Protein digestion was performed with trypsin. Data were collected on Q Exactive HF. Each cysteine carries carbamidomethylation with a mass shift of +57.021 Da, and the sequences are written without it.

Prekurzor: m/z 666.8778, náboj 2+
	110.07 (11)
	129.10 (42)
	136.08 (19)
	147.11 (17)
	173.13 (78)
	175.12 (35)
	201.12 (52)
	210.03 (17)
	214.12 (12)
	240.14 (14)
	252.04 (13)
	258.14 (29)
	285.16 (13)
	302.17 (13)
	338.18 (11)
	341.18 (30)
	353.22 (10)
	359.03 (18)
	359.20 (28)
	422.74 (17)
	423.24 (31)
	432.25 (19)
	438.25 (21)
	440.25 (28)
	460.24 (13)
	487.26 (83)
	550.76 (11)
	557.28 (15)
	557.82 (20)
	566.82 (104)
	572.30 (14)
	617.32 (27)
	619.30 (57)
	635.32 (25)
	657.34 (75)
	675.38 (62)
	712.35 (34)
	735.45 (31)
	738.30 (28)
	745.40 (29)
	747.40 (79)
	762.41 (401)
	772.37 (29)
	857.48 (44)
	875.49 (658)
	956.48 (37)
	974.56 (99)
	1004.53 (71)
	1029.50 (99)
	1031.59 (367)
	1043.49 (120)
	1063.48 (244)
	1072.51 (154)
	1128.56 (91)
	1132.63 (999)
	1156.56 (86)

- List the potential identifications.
  TVTGVLSSRPTSK [99%]

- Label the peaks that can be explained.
  y1 147.11, y4 432.25, y6 675.38, y7 762.41, y8 875.49, y8²⁺ 438.25, y9 974.56, y10 1031.59, y11 1132.63, y11²⁺ 566.82, b2 201.12, b3 302.17, b4 359.20, y1-H2O 129.10, y8-H2O 857.48, y11-H2O²⁺ 557.82, b4-H2O 341.18, b5-H2O 440.25, a2 173.13, internal-VTG-H2O 240.14, internal-VTG 258.14

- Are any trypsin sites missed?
  The peptide contains none.

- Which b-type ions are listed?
  b2, b3 and b4.

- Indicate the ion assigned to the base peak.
  The peak at m/z 1132.63 is y11: the last 11 residues (TGVLSSRPTSK), charge 1+.

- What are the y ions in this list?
  y1, y4, y6, y7, y8, y9, y10 and y11.